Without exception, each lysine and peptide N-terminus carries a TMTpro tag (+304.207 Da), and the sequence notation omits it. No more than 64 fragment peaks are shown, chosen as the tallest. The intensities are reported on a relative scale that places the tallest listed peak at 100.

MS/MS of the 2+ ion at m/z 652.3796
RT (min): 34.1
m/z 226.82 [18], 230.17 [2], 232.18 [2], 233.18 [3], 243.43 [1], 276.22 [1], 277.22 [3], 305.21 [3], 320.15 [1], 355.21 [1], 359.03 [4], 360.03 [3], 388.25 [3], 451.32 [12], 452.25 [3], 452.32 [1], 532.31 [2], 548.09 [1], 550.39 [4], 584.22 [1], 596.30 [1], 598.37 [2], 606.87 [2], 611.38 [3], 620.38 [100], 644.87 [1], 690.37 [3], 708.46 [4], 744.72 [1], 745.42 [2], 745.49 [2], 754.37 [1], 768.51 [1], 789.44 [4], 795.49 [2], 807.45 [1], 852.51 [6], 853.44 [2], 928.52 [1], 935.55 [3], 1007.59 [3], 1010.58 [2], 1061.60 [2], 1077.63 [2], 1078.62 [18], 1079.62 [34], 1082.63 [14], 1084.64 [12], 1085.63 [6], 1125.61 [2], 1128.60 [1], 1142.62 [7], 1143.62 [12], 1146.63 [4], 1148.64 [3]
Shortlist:
1) M(ox)GSGTVK [90%]
PTMs: oxidation on M1
Measured neutral mass: 1302.745 Da
Annotated peaks: {"620.38": "parent-CH4SO++", "451.32": "y1", "852.51": "y6", "550.39": "y2", "708.46": "y4", "789.44": "b6-CH4SO", "305.21": "tag ion", "452.25": "b1", "690.37": "b5-CH4SO", "795.49": "y5", "532.31": "b3-CH4SO", "853.44": "b6", "754.37": "b5", "596.30": "b3"}

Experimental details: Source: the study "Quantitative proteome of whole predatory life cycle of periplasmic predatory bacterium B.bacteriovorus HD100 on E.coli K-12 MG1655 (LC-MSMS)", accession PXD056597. Species sampled: Bdellovibrio bacteriovorus HD100. Sample details: strain: HD100 and K-12 MG1655; material: cell pellet; genotype: wild type; medium: Ca/HEPES buffer. The protease here was trypsin. Spectra from Orbitrap Fusion Lumos.